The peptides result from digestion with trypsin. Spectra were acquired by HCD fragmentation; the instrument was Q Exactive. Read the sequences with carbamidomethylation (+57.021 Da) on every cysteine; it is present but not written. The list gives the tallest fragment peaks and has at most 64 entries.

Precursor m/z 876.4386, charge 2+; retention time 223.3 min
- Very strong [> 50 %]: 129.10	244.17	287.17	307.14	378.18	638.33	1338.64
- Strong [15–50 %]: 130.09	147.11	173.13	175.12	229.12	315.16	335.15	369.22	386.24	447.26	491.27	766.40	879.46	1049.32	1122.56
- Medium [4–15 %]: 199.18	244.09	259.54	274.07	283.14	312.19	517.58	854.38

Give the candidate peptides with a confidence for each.
  VGSGLSEENLQFLACK (99%)

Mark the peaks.
129.10  a2
130.09  y1-NH3
147.11  y1
244.09  int EN
283.14  b4-H2O
307.14  y2
315.16  int GSGL
378.18  y3
491.27  y4
638.33  y5
766.40  y6
879.46  y7
1122.56  y9
1338.64  y11